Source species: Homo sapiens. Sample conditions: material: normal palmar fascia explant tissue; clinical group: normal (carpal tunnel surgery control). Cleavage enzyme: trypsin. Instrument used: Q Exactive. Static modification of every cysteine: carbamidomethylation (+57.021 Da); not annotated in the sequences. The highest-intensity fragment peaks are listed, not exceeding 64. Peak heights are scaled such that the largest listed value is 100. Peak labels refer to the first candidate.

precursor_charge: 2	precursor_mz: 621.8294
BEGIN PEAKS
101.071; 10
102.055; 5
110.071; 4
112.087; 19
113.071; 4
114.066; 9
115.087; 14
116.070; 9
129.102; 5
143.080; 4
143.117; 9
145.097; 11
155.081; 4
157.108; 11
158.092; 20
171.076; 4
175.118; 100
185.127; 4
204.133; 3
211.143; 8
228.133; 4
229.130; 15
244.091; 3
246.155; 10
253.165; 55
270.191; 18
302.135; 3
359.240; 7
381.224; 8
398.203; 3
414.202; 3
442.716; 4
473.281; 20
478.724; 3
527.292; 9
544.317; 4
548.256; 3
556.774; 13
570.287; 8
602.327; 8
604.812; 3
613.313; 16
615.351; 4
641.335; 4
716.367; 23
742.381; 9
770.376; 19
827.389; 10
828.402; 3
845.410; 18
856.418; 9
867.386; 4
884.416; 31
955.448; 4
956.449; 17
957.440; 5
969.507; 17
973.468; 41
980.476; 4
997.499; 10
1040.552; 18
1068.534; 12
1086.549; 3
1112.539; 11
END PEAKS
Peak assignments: y1 (175.118), y2 (246.155), y3 (359.240), y4 (473.281), y5 (602.327), y6 (716.367), y7 (845.410), y8 (973.468), b2 (270.191), b4 (527.292), b5 (641.335), b6 (770.376), b7 (884.416), b7++ (442.716), b8 (997.499), b9 (1068.534), y1-H2O (157.108), y1-NH3 (158.092), y2-NH3 (229.130), y7-H2O++ (414.202), y8-H2O (955.448), y8-NH3 (956.449), y8-NH3++ (478.724), y9-NH3 (1112.539), y9-NH3++ (556.774), b2-NH3 (253.165), b3-NH3 (381.224), b7-NH3 (867.386), b8-NH3 (980.476), a6 (742.381), a8 (969.507), p-NH3++ (613.313), LA internal (185.127), NL internal (228.133), EN internal (244.091), Imm-Q (101.071), Imm-E (102.055), Imm-R-NH3 (112.087)
Best candidate: LRQENENLAR
Confidence: almost certain
Lower-ranked matches: none in contention
Calculated monoisotopic mass: 1241.6476 Da
Mass error: -2.7 ppm
Cleavages seen: 8 of 9
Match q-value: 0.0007
Species: Homo sapiens
Measured neutral mass: 1241.644 Da
Order not fixed by the main ion series: L1-R2